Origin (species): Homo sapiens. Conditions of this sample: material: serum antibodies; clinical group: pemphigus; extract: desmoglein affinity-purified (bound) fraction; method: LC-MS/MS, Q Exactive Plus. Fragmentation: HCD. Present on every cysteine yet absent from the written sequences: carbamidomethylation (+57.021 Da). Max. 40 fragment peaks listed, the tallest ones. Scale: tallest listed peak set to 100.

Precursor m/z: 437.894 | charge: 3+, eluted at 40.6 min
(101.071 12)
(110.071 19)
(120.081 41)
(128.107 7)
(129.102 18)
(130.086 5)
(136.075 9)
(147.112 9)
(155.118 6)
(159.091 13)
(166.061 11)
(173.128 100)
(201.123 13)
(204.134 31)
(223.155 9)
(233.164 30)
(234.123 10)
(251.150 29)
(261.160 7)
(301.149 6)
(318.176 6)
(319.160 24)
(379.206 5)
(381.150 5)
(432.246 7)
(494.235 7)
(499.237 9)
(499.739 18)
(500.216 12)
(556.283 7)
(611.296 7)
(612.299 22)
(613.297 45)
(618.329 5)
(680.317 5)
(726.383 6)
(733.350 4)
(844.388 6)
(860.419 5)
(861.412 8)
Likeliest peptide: TVLHQDWLN[+0.9840]GK, probability 99%
Modified residues: deamidation on N9
Calculated mass: 1310.6619 Da
Cleavages seen: 9 of 10
Order not shown by the fragments: T1-V2
Fragment annotation: 147.11 = y1, 204.13 = y2, 319.16 = y3, 432.25 = y4, 618.33 = y5, 733.35 = y6, 861.41 = y7, 499.74 = y8++, 556.28 = y9++, 201.12 = b2, 129.10 = y1-H2O, 130.09 = y1-NH3, 301.15 = y5-NH3++, 844.39 = y7-NH3, 173.13 = a2, 223.16 = int LH-CO, 251.15 = int LH, 379.21 = int LHQ, 381.15 = int HQD, 494.24 = int LHQD, 101.07 = imm(Q), 110.07 = imm(H), 159.09 = imm(W)